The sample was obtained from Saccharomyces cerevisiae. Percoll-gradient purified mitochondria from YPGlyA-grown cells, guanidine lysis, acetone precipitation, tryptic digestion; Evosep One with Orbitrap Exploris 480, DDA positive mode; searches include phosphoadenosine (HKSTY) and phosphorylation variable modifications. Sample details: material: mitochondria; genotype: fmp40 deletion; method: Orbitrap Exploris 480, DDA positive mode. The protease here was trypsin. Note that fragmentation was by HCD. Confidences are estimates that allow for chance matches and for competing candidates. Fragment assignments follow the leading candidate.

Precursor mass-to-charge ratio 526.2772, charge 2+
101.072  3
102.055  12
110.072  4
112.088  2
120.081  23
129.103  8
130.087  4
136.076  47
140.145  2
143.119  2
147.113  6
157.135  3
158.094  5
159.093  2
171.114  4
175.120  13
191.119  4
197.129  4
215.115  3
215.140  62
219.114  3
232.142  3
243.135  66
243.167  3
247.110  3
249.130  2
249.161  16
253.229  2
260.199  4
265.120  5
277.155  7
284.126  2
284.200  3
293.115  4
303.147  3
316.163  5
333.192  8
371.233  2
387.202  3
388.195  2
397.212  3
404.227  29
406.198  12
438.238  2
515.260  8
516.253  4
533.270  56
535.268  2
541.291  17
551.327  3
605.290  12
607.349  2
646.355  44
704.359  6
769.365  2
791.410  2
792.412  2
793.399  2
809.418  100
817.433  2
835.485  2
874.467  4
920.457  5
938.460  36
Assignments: 175.12 = y1 +R, 232.14 = y2 +G, 333.19 = y3 +T, 404.23 = y4 +A, 533.27 = y5 +E, 646.36 = y6 +L, 809.42 = y7 +Y, 938.46 = y8 +E, 243.14 = b2 +IE, 406.20 = b3 +Y, 158.09 = y1-NH3, 215.12 = y2-NH3, 316.16 = y3-NH3, 387.20 = y4-NH3, 515.26 = y5-H2O, 791.41 = y7-H2O, 920.46 = y8-H2O, 215.14 = a2, 249.16 = internal-YL-CO, 265.12 = internal-EY-CO, 277.16 = internal-YL, 293.12 = internal-EY, 102.06 = immonium E, 112.09 = immonium R-NH3, 136.08 = immonium Y, 792.41 = y7-H2O M+1
Putative peptide: IEYLEATGR
Reliability: high, 99%
Close rivals: nothing close
PTMs: none; Share of listed intensity explained: 77%; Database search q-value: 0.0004; Protein: Aconitate hydratase, mitochondrial (ACO1, P19414); Location: 300-308; Specificity: one end was not made by the enzyme; Residues whose order the peaks leave open: none